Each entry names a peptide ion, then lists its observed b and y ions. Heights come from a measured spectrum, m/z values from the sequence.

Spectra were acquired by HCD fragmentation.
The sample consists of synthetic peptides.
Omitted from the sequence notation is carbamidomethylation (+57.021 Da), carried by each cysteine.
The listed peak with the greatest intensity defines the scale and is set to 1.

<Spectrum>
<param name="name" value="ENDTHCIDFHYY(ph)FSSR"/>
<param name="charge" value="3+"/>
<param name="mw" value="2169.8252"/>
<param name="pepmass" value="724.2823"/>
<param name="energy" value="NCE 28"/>
<moz>175.1190 244.0928 496.2514 520.2053 593.7395 597.2263 651.2530 707.7950 739.2811 787.8104 856.3398 902.3444 906.8636 964.3771 985.3680 1132.4364</moz>
<ab>0.15 0.07 0.07 0.40 1.00 0.05 0.14 0.13 0.32 0.37 0.36 0.73 0.13 0.15 0.23 0.08</ab>
<label>"y1" "b2" "y4" "y7²⁺" "y8²⁺" "b5" "y9²⁺" "y10²⁺" "y5" "y11²⁺" "y12²⁺" "y6" "y13²⁺" "y14²⁺" "b8" "b9"</label>
</Spectrum>

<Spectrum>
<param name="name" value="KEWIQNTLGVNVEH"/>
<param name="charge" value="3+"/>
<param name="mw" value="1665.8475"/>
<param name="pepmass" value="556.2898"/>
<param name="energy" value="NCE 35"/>
<moz>156.0768 258.1448 285.1194 343.1870 384.1878 444.2242 450.7323 498.2307 557.3082 597.2991 612.3226 654.3206 685.3668 767.4046 799.4097 868.4523 900.4574 982.4952 1070.5629</moz>
<ab>0.75 0.12 0.39 0.03 0.16 0.15 0.20 0.33 0.37 0.11 0.03 1.00 0.27 0.23 0.19 0.05 0.19 0.02 0.02</ab>
<label>"y1" "b2" "y2" "b5²⁺" "y3" "b3" "b7²⁺" "y4" "b4" "y5" "y11²⁺" "y6" "b5" "y7" "b6" "y8" "b7" "y9" "b9"</label>
</Spectrum>

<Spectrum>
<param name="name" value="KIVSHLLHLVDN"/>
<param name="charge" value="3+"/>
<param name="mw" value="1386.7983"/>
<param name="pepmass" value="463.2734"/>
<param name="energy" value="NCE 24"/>
<moz>133.0608 242.1863 248.0877 283.1765 339.7185 341.2547 347.1561 412.2372 428.2867 460.2402 464.7900 480.7667 521.3320 524.2827 565.3456 570.8662 573.8170 597.2991 628.3797 630.3589 678.4297 710.3832 791.5138 823.4672 928.5727</moz>
<ab>0.84 0.04 0.95 0.16 0.06 0.02 0.08 0.02 0.02 0.04 0.44 0.02 0.88 0.03 0.08 0.84 0.15 0.02 1.00 0.19 0.01 0.05 0.02 0.04 0.01</ab>
<label>"y1" "b2" "y2" "b5²⁺" "b6²⁺" "b3" "y3" "y7²⁺" "b4" "y4" "b8²⁺" "y8²⁺" "b9²⁺" "y9²⁺" "b5" "b10²⁺" "y10²⁺" "y5" "b11²⁺" "y11²⁺" "b6" "y6" "b7" "y7" "b8"</label>
</Spectrum>

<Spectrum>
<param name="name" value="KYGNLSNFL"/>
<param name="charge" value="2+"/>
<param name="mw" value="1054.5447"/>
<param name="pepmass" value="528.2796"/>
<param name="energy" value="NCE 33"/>
<moz>132.1019 279.1703 288.6606 292.1656 332.1767 349.1870 389.1981 393.2133 462.7323 463.2299 480.2453 576.3140 663.3461 777.3890 924.4574</moz>
<ab>0.65 0.46 0.02 0.06 0.03 0.03 0.02 0.02 0.06 0.29 0.01 0.42 0.21 1.00 0.26</ab>
<label>"y1" "y2" "b5²⁺" "b2" "b6²⁺" "b3" "b7²⁺" "y3" "b8²⁺" "b4" "y4" "b5" "b6" "b7" "b8"</label>
</Spectrum>